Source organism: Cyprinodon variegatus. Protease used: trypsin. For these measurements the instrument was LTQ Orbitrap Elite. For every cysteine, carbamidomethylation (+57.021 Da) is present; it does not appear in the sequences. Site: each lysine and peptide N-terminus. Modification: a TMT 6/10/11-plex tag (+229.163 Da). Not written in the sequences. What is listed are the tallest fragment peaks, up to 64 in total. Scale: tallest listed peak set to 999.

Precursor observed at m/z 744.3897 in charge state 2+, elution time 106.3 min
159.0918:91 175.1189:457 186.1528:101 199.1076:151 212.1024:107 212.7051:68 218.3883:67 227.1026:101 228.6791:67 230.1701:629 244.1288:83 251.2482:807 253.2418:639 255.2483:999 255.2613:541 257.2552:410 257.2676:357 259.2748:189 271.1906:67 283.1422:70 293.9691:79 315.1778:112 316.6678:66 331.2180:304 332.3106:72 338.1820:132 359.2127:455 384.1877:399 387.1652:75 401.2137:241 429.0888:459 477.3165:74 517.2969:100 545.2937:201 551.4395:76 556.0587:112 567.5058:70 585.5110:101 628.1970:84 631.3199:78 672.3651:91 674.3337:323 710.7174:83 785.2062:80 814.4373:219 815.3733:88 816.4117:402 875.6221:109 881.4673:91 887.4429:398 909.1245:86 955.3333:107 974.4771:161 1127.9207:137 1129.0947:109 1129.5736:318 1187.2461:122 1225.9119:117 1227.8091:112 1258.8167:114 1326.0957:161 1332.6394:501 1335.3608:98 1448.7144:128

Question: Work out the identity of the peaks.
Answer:
175.1189	y1
401.2137	y3
672.3651	y6
814.4373	y8
1129.5736	y10
359.2127	b1
545.2937	b2
674.3337	b3
816.4117	b5
887.4429	b6
974.4771	b7
384.1877	y3-NH3
331.2180	a1
517.2969	a2
387.1652	internal WEA
159.0918	imm W
230.1701	cleaved tag

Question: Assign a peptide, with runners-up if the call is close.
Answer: EWEAAASLPER [very high, 99%]

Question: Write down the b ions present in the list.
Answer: b1, b2, b3, b5, b6 and b7.

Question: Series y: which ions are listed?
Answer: y1, y3, y6, y8 and y10.

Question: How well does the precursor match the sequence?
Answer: The calculated value is m/z 744.3882, and the resulting error is +2.0 ppm.

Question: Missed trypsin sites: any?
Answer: Count: 0.